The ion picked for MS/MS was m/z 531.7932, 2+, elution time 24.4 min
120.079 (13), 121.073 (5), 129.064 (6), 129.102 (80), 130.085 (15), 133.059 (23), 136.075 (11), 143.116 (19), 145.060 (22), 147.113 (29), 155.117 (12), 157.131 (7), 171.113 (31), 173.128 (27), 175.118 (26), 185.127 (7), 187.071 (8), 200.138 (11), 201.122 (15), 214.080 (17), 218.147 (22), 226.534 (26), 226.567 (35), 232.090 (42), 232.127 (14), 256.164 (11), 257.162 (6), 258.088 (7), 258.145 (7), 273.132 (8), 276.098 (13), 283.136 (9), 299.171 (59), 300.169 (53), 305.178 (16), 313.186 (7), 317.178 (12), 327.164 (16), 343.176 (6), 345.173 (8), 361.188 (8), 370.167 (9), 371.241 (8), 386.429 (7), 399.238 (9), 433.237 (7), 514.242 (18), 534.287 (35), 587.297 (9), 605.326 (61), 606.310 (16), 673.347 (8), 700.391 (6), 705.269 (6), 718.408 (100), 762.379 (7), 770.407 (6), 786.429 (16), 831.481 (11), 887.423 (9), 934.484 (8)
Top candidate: SGSILATQSAK - firm, 99%
Mods: none
Elemental formula: C44H79N13O17
Calculated monoisotopic mass: 1061.5717 Da
Error: +0.1 ppm
Bond coverage: 9 of 10
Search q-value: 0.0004
From protein: Uncharacterized protein (Ferpe_1343, H9UD27)
Measured neutral mass: 1061.572 Da
Ions assigned: y1 +K 147.113, y2 +A 218.147, y3 +S 305.178, y4 +Q 433.237, y5 +T 534.287, y6 +A 605.326, y7 +L 718.408, y8 +I 831.481, b2 +SG 145.060, b3 +S 232.090, b4 +I 345.173, y1-H2O 129.102, y1-NH3 130.085, y2-H2O 200.138, y2-NH3 201.122, y7-H2O 700.391, b3-H2O 214.080, b4-H2O 327.164, a4 317.178

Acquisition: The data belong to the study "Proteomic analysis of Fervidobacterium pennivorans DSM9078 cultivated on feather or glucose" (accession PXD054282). Source species: Fervidobacterium pennivorans DSM 9078. The sample: strain: DSM 9078; genome: CP003260. Enzyme: trypsin. The experiment used Orbitrap Exploris 480 as its mass spectrometer.